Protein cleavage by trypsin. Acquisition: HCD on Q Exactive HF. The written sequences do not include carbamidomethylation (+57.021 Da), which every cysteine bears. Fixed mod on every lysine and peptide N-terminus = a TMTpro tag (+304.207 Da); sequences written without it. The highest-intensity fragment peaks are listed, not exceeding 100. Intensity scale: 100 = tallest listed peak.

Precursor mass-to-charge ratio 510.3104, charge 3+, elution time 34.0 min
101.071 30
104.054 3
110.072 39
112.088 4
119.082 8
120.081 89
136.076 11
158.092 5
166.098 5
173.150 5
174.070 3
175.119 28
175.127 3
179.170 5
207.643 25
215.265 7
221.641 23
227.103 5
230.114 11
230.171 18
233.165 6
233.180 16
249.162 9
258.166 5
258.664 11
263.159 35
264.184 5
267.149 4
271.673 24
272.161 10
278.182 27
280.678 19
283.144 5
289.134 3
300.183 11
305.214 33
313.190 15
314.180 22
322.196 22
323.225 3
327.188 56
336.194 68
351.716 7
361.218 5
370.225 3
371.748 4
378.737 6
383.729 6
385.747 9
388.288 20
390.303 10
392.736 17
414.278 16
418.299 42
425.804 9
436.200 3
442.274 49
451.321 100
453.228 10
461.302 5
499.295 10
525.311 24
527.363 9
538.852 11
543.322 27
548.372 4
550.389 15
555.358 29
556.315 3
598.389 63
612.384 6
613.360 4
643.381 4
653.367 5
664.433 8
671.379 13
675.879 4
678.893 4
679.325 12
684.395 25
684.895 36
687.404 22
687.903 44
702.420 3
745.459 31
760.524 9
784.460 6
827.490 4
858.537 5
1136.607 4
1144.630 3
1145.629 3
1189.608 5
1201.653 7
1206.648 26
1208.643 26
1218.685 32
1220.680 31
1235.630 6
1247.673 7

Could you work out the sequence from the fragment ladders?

With m/z 510.3104 and charge 3+, the precursor has a neutral mass of 1527.909 Da.

The y series is read from the C-terminus and starts from water plus a proton (19.018):
y1 451.321: +432.303 = K(+304.21)
y2 598.389: +147.068 = F
y3 745.459: +147.070 = F
y4 858.537: +113.078 = L/I
Delta mass, final y ion to intact peptide (MH+): 670.38 = unidentified residues

Here is the b series, read from the N-terminus and starting from a proton (1.007):
b1 442.274: +441.267 = H with the terminal +304.21
b2 543.322: +101.048 = T
b3 671.379: +128.057 = Q
b4 784.460: +113.081 = L/I
Subtract the last b ion from the whole peptide (MH+, less water): 726.45 = unidentified residues

The matching peptide is HTQLFFK; 1527.906 Da is its calculated mass. Telling L from I takes more than these masses.

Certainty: high
Fragment matches:
ion	m/z
y1	451.321
y2	598.389
y3	745.459
y4	858.537
b1	442.274
b1++	221.641
b2	543.322
b2++	272.161
b3	671.379
b3++	336.194
b4	784.460
b4++	392.736
b2-H2O	525.311
b2-H2O++	263.159
b3-H2O	653.367
b3-H2O++	327.188
b4-H2O++	383.729
a1	414.278
a3	643.381
int(TQ)	230.114
imm. Q	101.071
imm. H	110.072
imm. F	120.081
whole tag	305.214